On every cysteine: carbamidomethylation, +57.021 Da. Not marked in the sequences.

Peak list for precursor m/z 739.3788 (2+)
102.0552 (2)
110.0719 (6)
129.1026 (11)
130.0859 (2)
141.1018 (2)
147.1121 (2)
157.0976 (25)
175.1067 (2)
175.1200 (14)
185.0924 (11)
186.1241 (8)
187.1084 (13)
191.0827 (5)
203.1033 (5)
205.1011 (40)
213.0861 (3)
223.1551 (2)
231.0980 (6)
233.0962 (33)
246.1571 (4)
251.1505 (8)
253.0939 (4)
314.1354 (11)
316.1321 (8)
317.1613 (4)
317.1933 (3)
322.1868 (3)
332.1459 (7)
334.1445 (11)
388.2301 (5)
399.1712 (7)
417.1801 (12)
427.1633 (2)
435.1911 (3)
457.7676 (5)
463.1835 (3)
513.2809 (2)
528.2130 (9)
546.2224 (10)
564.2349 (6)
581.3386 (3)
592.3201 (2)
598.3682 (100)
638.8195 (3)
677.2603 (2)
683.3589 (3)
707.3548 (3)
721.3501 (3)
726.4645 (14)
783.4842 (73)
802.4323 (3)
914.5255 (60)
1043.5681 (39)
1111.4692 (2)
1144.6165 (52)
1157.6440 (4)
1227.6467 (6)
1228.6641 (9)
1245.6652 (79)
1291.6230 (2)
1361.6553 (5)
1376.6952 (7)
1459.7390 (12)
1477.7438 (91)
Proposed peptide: TMTTEMGKPLAAAR (0.99)
Mass error: +0.1 ppm
Explained intensity: 82%
Bonds covered: 12 of 13
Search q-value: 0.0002
Protein: Succinate-semialdehyde dehydrogenase (NADP(+)) 1 (gabD1, A0ABY3YVQ3)
Protein's organism: Streptomyces rimosus
Observed mass: 1476.743 Da
Residues the ladder does not order: P9-L10
Peak labels:
mz,ion
175.1200,y1
246.1571,y2
317.1933,y3
388.2301,y4
598.3682,y6
726.4645,y7
783.4842,y8
914.5255,y9
457.7676,y9^2
1043.5681,y10
1144.6165,y11
1245.6652,y12
1376.6952,y13
233.0962,b2
334.1445,b3
435.1911,b4
564.2349,b5
581.3386,y6-NH3
513.2809,y10-H2O^2
1227.6467,y12-H2O
316.1321,b3-H2O
417.1801,b4-H2O
546.2224,b5-H2O
677.2603,b6-H2O
205.1011,a2
1477.7438,prec
175.1067,int. TT-CO
185.0924,int. TT-H2O
186.1241,int. GK
203.1033,int. TT
213.0861,int. TE-H2O
231.0980,int. TE
314.1354,int. TTE-H2O
332.1459,int. TTE
463.1835,int. MTTE
102.0552,imm(E)

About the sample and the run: Organism of origin: Streptomyces rimosus subsp. rimosus. Sample conditions: material: cells. The enzyme used for digestion was trypsin. Acquisition instrument: Q Exactive HF. The peak lists were processed by MaxQuant, which moves fragments of known charge to their 1+ m/z.